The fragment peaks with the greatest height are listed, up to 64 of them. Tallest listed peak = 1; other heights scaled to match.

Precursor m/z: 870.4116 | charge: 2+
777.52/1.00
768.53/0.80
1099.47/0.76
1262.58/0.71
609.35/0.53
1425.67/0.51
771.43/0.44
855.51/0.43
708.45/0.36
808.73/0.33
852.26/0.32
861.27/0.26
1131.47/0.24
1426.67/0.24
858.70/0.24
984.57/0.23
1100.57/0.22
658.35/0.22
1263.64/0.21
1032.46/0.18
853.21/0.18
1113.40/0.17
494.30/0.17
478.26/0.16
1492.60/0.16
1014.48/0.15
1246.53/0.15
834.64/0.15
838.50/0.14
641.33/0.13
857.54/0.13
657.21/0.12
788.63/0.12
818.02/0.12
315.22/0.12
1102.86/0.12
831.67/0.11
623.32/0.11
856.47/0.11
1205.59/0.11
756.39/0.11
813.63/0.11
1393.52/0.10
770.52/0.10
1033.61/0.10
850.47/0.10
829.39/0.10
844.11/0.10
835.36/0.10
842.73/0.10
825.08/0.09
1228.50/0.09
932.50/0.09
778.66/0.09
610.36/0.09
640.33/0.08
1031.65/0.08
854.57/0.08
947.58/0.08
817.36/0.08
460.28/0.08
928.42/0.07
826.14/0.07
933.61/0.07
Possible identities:
- SVQYYDEFVDFVTK (99%)
Mass error: -0.2 ppm; Explained intensity: 64%
Annotation:
777.52	y12++
768.53	y12-H2O++
1099.47	y9
1262.58	y10
609.35	y5
1425.67	y11
855.51	y7
708.45	y6
1131.47	b9
1426.67	y11 iso1
984.57	y8
1100.57	y9 iso1
1263.64	y10 iso1
1032.46	b8
494.30	y4
478.26	b4
1492.60	b12
1014.48	b8-H2O
1246.53	b10
838.50	y7-NH3
641.33	b5
315.22	b3
623.32	b5-H2O
856.47	y7 iso1
756.39	b6
1393.52	b11
1033.61	b8 iso1
1228.50	b10-H2O
610.36	y5 iso1
460.28	b4-H2O

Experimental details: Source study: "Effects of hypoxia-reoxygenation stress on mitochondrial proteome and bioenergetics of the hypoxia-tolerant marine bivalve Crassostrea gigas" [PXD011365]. The sample material stems from Magallana gigas. Experimental condition: material: gill mitochondria; extract: phosphoprotein-enriched mitochondrial proteins. The protease used was trypsin. Fragments were measured at unit resolution, so match them within 0.5 m/z.